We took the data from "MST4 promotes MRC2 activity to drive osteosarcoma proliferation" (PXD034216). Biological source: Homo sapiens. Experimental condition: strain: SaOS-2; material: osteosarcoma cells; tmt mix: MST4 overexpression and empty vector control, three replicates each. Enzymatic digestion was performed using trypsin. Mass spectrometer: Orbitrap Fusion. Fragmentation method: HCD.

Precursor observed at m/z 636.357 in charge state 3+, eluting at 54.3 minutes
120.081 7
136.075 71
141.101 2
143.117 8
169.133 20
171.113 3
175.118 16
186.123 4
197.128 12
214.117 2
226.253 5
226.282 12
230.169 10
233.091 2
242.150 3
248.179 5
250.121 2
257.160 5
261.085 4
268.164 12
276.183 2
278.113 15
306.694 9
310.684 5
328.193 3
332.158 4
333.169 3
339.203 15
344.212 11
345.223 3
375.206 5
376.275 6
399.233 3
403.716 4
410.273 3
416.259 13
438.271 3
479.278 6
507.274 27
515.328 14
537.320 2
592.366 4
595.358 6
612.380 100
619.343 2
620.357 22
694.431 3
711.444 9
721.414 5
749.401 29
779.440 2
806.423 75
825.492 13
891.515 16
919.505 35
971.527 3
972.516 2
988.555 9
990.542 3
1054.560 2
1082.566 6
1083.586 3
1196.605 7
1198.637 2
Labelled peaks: [(175.118, "y1 +R"), (345.223, "y3 +AV"), (416.259, "y4 +A"), (515.328, "y5 +V"), (612.380, "y6 +P"), (306.694, "y6^2+"), (711.444, "y7 +V"), (825.492, "y8 +N"), (988.555, "y9 +Y"), (344.212, "b1 +(+229.16)-N"), (507.274, "b2 +Y"), (620.357, "b3 +L"), (749.401, "b4 +E"), (806.423, "b5 +G"), (919.505, "b6 +I"), (1082.566, "b7 +Y"), (1196.605, "b8 +N"), (257.160, "y2-NH3"), (328.193, "y3-NH3"), (399.233, "y4-NH3"), (595.358, "y6-NH3"), (971.527, "y9-NH3"), (479.278, "a2"), (592.366, "a3"), (891.515, "a6"), (143.117, "GI-CO internal"), (169.133, "VP-CO internal"), (171.113, "GI internal"), (186.123, "NV-CO internal"), (197.128, "VP internal"), (214.117, "NV internal"), (242.150, "VAA internal"), (268.164, "PVA internal"), (278.113, "YN internal"), (339.203, "PVAA internal"), (438.271, "PVAAV internal"), (136.075, "imm. Y"), (230.169, "whole tag")]
Assignment: (+229.16)-NYLEGIYNVPVAAVR - near certain
PTMs: a TMT 6/10/11-plex tag on the N-terminus
Formula: C85[13C]4H140N21[15N]O24
Backbone bonds with an ion: 13 of 14
Source protein: Large ribosomal subunit protein uL23m (MRPL23, Q16540)
Residues: 55-69
Organism: Homo sapiens
Observed mass: 1906.049 Da
Stretches of unproven order: A13-V14